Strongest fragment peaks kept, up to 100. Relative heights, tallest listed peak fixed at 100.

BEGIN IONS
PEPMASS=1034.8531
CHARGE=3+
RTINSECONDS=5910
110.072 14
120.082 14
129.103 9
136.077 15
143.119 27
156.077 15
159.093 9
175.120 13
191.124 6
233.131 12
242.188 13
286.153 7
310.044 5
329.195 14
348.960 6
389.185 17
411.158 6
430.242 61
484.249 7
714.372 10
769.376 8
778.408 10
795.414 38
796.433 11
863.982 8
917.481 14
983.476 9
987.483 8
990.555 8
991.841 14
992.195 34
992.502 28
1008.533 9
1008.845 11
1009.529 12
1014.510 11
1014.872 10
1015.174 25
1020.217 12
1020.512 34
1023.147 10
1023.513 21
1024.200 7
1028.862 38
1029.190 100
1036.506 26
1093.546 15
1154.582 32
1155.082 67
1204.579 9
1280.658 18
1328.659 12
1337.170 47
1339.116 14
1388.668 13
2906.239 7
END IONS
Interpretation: EREEFLIPIYHQVAVQFADLHDTPGR + a sodium ion in place of a proton (+21.982 Da) (site open) (prob. 40%)
Observed mass: 3101.537 Da
Annotated peaks: 110.072 is imm H, 120.082 is imm F, 136.077 is imm Y, 175.120 is y1, 286.153 is b2, 329.195 is y3, 430.242 is y4, 714.372 is b11++, 778.408 is b12++, 795.414 is y7, 917.481 is b7, 991.841 is y25+++, 1028.862 is precursor-H2O+++, 1029.190 is precursor-NH3+++, 1036.506 is y18-NH3++, 1093.546 is y19++, 1154.582 is b19++, 1155.082 is b19++ iso1, 1328.659 is b22-NH3++, 1337.170 is b22++

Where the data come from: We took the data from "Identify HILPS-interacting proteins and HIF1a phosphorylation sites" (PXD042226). The sample analysed here came from Homo sapiens. The sample: material: RNA pull-down eluate; treatment: bait: biotinylated sense HILPS RNA. Peptides were generated by digestion with trypsin. MS2 spectra: HCD, acquired on Q Exactive.